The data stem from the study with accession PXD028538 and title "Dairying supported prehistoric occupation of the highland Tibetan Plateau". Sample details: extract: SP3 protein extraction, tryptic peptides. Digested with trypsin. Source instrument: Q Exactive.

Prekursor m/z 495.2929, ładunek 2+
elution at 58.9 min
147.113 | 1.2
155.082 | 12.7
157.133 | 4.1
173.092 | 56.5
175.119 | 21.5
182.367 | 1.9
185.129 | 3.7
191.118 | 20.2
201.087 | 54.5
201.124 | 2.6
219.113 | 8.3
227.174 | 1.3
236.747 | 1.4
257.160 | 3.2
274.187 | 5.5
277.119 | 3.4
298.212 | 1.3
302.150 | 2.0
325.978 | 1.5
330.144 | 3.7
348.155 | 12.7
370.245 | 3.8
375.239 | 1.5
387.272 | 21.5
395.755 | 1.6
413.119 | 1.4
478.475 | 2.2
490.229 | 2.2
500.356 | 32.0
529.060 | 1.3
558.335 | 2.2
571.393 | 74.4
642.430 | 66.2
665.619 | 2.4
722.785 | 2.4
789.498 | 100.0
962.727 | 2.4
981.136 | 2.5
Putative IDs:
1. AEFAAIIVR (confidence 99%)
Precursor error: +0.7 ppm
Observed mass: 988.571 Da
Residues whose order the peaks leave open: A1-E2
What each peak is:
ion	m/z
y7	789.498
y5	571.393
y6	642.430
a2	173.092
b2	201.087
y4	500.356
y1	175.119
y3	387.272
int(FA-CO)	191.118
b3	348.155
int(FA)	219.113
y2	274.187
int(AI-CO)	157.133
y3-NH3	370.245
int(AI)	185.129
b3-H2O	330.144
int(EF)	277.119
y2-NH3	257.160
b5	490.229
int(AII)	298.212
int(II)	227.174